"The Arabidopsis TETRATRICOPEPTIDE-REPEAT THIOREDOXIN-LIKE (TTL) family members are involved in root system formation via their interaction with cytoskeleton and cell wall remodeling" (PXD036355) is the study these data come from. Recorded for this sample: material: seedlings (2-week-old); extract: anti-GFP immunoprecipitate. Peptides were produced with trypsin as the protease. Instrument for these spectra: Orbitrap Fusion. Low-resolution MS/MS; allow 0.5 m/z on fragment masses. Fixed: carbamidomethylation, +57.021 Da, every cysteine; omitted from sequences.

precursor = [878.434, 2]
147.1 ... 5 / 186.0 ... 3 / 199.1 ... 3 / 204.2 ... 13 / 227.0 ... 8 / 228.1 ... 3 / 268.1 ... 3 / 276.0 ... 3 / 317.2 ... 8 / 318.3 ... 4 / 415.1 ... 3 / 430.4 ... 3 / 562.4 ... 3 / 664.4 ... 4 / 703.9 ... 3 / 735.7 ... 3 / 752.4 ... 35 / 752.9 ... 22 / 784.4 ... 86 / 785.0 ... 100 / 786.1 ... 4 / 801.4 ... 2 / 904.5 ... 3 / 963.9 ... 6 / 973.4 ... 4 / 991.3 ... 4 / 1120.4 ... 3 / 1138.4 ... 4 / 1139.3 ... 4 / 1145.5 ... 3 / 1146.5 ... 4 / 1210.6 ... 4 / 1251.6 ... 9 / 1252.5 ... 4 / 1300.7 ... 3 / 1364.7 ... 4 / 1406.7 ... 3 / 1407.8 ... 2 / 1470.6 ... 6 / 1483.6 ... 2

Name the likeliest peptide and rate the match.
TSPPYGM(+15.99)DAGVSFILGK, 99%

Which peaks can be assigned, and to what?
y1 147.1; y2 204.2; y3 317.2; y4 430.4; y6 664.4; y12 1210.6; y14 1470.6; y15(2+) 784.4; y2-18 186.0; b3-18 268.1

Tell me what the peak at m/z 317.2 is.
m/z 317.2: y3, the last 3 residues (LGK), charge 1+.

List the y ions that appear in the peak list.
y1, y2, y3, y4, y6, y12, y14 and y15.

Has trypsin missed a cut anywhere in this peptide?
Zero.

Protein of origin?
Jacalin-related lectin 20 (JAL20, O80998), residues 405 to 421; the same sequence is also encoded elsewhere (other genes: 3).